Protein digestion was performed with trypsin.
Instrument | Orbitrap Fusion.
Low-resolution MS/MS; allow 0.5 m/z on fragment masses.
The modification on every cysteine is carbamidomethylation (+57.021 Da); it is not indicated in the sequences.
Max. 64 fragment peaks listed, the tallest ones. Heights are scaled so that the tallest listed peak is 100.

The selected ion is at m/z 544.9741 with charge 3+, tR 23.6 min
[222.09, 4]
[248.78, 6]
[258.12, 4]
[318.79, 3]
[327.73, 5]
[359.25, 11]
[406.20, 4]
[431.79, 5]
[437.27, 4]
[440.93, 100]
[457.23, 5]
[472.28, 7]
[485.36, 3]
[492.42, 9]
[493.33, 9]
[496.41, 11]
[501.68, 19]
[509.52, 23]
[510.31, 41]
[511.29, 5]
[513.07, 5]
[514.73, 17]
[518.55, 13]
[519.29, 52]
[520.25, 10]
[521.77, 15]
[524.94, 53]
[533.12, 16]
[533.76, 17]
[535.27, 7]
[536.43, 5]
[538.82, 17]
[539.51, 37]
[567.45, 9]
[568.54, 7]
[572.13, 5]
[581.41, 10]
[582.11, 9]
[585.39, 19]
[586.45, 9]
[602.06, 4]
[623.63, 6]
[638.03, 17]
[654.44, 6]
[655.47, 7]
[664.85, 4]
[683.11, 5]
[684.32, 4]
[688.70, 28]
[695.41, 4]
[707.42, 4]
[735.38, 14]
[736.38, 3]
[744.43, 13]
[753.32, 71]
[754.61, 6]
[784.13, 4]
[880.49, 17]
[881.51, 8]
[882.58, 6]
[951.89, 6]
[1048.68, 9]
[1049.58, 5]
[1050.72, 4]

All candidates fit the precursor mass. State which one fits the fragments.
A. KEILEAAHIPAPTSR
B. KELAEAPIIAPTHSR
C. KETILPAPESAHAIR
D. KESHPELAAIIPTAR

Candidate C: KETILPAPESAHAIR.

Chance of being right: 0.99
Marked peaks: 440.93 [y8++] | 753.32 [y14++] | 524.94 [y10++] | 688.70 [y13++] | 585.39 [b5] | 880.49 [y8] | 533.76 [b10++] | 638.03 [y12++ or b12++] | 496.41 [y4] | 359.25 [y3 or b3] | 581.41 [y11++] | 1048.68 [y10 or b10-H2O] | 586.45 [b5 isotope] | 567.45 [y5] | 881.51 [y8 isotope] | 472.28 [b4] | 248.78 [y4++] | 654.44 [y6] | 431.79 [y8-H2O++] | 327.73 [y6++] | 258.12 [b2]